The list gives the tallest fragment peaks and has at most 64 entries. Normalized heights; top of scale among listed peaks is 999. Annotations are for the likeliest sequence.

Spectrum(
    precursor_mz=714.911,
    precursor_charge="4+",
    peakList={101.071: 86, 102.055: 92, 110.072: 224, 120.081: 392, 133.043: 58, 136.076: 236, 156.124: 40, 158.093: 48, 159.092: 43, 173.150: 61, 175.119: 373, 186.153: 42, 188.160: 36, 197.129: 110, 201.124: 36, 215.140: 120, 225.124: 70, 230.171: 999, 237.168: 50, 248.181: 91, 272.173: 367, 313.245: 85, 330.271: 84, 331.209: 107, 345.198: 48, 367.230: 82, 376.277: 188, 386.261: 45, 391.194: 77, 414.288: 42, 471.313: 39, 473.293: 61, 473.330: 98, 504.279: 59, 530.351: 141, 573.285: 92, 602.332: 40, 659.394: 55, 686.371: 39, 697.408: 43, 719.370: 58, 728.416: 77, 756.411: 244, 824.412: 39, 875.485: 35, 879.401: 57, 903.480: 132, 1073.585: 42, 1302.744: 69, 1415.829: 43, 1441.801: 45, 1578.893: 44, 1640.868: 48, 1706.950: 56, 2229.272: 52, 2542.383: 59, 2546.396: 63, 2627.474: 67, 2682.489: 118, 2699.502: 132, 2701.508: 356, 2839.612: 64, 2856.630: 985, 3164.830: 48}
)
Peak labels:
175.119 → y1 +R
1441.801 → y9
345.198 → b1 +(+229.16)-D
573.285 → b3 +NN
686.371 → b4 +L
1302.744 → b8
1415.829 → b9 +I
1578.893 → b10 +Y
1706.950 → b11 +Q
158.093 → y1-NH3
2856.630 → precursor
101.071 → imm Q
102.055 → imm E
136.076 → imm Y
230.171 → tag ion
Shortlist:
#1 (+229.16)-DNNLTTGK(+229.16)IYQYVINK(+229.16)ER | 99%
Chemical formula: C119[13C]12H213N30[15N]3O37 | Theoretical neutral mass: 2855.6114 Da | Matched intensity: 41% | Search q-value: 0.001 | Protein: CTP synthase 1 (CTPS1, P17812) | Stretches of unproven order: T5-K8, Y12-E17

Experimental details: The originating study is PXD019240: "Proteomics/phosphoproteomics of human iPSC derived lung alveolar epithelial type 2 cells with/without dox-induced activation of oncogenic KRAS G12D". Organism: Homo sapiens. Conditions of this sample: strain: iPSC line with NKX2-1 GFP and SFTPC tdTomato reporters; material: iPSC-derived alveolar epithelial type 2 cells; genotype: doxycycline-inducible KRAS G12D in AAVS1; extract: whole proteome; tmt mix: doxycycline vs vehicle. Proteolysis: trypsin. Source instrument: Q Exactive HF-X. Peaks come from MaxQuant's processed lists, in which most multiply charged fragments are given as 1+.